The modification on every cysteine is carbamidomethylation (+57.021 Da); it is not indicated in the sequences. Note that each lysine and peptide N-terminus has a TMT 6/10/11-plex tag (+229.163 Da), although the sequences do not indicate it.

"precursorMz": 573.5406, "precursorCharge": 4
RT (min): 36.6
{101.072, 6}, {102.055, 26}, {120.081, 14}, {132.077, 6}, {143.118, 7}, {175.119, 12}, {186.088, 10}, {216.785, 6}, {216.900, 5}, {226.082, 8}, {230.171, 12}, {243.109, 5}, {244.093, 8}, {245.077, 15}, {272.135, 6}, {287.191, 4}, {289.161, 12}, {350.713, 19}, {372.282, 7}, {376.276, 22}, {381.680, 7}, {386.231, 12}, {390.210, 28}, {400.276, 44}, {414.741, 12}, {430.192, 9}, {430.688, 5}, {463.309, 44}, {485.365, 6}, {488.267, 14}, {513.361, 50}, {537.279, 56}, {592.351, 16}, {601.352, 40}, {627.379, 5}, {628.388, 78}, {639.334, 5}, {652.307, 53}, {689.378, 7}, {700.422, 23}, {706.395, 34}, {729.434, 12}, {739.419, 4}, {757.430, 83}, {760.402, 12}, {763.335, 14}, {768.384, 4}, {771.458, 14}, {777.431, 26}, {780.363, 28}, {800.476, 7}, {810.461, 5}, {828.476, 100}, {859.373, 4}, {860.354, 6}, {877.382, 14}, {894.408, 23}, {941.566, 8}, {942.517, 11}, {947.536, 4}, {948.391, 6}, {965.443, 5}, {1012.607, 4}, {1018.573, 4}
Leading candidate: FFDENESPVDPQHGSK (confidence 90%)
Monoisotopic mass: 2290.1272 Da; Mass error: +2.7 ppm; Share of listed intensity explained: 12%
Fragment annotation:
{101.072, 6} [imm(Q)], {102.055, 26} [imm(E)], {120.081, 14} [imm(F)], {132.077, 6} [?], {143.118, 7} [?], {175.119, 12} [?], {186.088, 10} [?], {216.785, 6} [?], {216.900, 5} [?], {226.082, 8} [?], {230.171, 12} [cleaved tag], {243.109, 5} [?], {244.093, 8} [?], {245.077, 15} [?], {272.135, 6} [?], {287.191, 4} [?], {289.161, 12} [?], {350.713, 19} [?], {372.282, 7} [?], {376.276, 22} [y1], {381.680, 7} [?], {386.231, 12} [?], {390.210, 28} [?], {400.276, 44} [?], {414.741, 12} [?], {430.192, 9} [?], {430.688, 5} [?], {463.309, 44} [y2], {485.365, 6} [?], {488.267, 14} [?], {513.361, 50} [?], {537.279, 56} [?], {592.351, 16} [?], {601.352, 40} [?], {627.379, 5} [?], {628.388, 78} [?], {639.334, 5} [b3], {652.307, 53} [?], {689.378, 7} [?], {700.422, 23} [?], {706.395, 34} [?], {729.434, 12} [?], {739.419, 4} [?], {757.430, 83} [?], {760.402, 12} [?], {763.335, 14} [?], {768.384, 4} [b4], {771.458, 14} [?], {777.431, 26} [?], {780.363, 28} [?], {800.476, 7} [?], {810.461, 5} [?], {828.476, 100} [?], {859.373, 4} [?], {860.354, 6} [?], {877.382, 14} [?], {894.408, 23} [?], {941.566, 8} [?], {942.517, 11} [?], {947.536, 4} [?], {948.391, 6} [?], {965.443, 5} [?], {1012.607, 4} [?], {1018.573, 4} [?]
Likely co-fragmented peptide: SGNIVAGIANESK, charge 3, m/z 573.34; its peaks: b3 488.267, y3 592.351, b4 601.352, b5 700.422, y4 706.395, b6 771.458, y5 777.431, b7 828.476, b8 941.566, y7 947.536, y8 1018.573

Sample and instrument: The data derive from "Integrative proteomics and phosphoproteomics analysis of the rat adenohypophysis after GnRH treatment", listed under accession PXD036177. Sample from Rattus norvegicus. Experimental condition: material: adenohypophysis; multiplexed conditions: negative control and GnRH (gonadorelin) treated. Cleavage enzyme: trypsin. The instrument in this experiment was Q Exactive HF; ions were fragmented by HCD.